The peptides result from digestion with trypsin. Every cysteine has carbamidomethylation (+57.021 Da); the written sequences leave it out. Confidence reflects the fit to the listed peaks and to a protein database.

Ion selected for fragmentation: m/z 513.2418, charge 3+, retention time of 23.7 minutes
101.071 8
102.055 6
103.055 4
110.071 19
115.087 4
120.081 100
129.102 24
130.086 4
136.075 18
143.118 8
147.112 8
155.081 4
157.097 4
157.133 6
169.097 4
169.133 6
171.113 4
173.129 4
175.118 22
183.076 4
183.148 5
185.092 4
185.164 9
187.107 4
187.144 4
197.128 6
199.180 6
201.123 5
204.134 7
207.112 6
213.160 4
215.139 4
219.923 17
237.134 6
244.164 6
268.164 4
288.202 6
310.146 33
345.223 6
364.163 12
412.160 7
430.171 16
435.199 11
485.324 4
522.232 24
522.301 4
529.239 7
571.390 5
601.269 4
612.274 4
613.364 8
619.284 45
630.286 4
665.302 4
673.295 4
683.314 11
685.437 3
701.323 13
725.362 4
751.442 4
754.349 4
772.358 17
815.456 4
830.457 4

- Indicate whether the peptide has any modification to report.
  Yes, it bears deamidation on Q1.

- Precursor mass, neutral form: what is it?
  The expression (m/z − 1.00728) × 3 evaluates to 1536.704 Da.

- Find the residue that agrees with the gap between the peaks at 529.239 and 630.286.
  Observed 101.047, residue mass 101.048, matched to threonine (T).

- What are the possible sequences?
  1. Q(deam)YHVTAAFPSACGK (confident, 99%)

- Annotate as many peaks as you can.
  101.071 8 unknown
102.055 6 a1
103.055 4 unknown
110.071 19 imm H
115.087 4 unknown
120.081 100 imm F
129.102 24 y1-H2O
130.086 4 y1-NH3
136.075 18 imm Y
143.118 8 unknown
147.112 8 y1
155.081 4 unknown
157.097 4 internal-PS-CO
157.133 6 unknown
169.097 4 unknown
169.133 6 unknown
171.113 4 unknown
173.129 4 internal-VT-CO
175.118 22 unknown
183.076 4 unknown
183.148 5 unknown
185.092 4 internal-PS
185.164 9 unknown
187.107 4 y2-NH3
187.144 4 unknown
197.128 6 unknown
199.180 6 unknown
201.123 5 internal-VT
204.134 7 y2
207.112 6 unknown
213.160 4 unknown
215.139 4 unknown
219.923 17 unknown
237.134 6 internal-HV
244.164 6 unknown
268.164 4 unknown
288.202 6 unknown
310.146 33 y6(2+)
345.223 6 unknown
364.163 12 y3
412.160 7 b3-H2O
430.171 16 b3
435.199 11 y4
485.324 4 unknown
522.232 24 y5
522.301 4 unknown
529.239 7 b4
571.390 5 unknown
601.269 4 y6-H2O
612.274 4 b5-H2O
613.364 8 unknown
619.284 45 y6
630.286 4 b5
665.302 4 unknown
673.295 4 unknown
683.314 11 b6-H2O
685.437 3 unknown
701.323 13 b6
725.362 4 unknown
751.442 4 unknown
754.349 4 b7-H2O
772.358 17 b7
815.456 4 unknown
830.457 4 unknown

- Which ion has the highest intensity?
  Ion: imm F. m/z: 120.081. Corresponds to the immonium ion of phenylalanine.

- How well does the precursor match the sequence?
  m/z calculated: 513.2416. Resulting error: +0.3 ppm.

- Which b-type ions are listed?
  b3, b4, b5, b6 and b7.